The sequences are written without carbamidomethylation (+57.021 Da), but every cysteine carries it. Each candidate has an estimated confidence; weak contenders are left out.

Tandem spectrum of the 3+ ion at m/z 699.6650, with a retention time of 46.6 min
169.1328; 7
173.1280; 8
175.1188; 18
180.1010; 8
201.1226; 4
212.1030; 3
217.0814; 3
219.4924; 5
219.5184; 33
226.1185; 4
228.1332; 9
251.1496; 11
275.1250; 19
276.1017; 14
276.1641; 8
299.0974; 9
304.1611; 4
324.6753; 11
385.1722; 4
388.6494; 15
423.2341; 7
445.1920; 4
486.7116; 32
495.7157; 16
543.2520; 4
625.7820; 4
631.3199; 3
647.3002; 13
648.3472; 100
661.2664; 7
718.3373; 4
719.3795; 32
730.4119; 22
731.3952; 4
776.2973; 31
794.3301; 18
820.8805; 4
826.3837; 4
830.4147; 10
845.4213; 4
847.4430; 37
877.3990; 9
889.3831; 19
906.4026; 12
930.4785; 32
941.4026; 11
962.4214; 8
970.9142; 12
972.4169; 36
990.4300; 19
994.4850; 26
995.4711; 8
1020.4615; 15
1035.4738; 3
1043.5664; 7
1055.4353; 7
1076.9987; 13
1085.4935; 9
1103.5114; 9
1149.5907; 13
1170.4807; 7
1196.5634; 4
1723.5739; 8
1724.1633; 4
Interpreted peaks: 648.3472 y5 | 847.4430 y7 | 972.4169 b8-H2O | 719.3795 y6 | 486.7116 b8-H2O 2+ | 930.4785 y8-CH4SO | 776.2973 b6 | 994.4850 y8 | 889.3831 b7 | 275.1250 b2 | 990.4300 b8 | 175.1188 y1 | 495.7157 b8 2+ | 388.6494 b6 2+ | 276.1017 internal-M[+15.9949]Q | 324.6753 y5 2+ | 830.4147 y7-NH3 | 1103.5114 b9 | 1085.4935 b9-H2O | 276.1641 y2 | 661.2664 b5 | 423.2341 y3 | 1043.5664 y9-CH4SO | 625.7820 b10 2+ | 543.2520 b9-H2O 2+ | 226.1185 internal-PQ | 445.1920 b7 2+ | 385.1722 b3-H2O | 631.3199 y5-NH3
Best candidate: HHQEEDITIM[+15.9949]QAPQFTR (confidence 99%)
Mods: oxidation on M10
Calculated monoisotopic mass: 2095.9745 Da
Precursor error: -0.7 ppm
From protein: Titin (sls, Q9I7U4)
Protein positions: 1279-1295

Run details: Biological source: Drosophila melanogaster. Sample conditions: material: flight muscle. The protease here was trypsin. For these measurements the instrument was Q Exactive HF and fragmentation was done by HCD.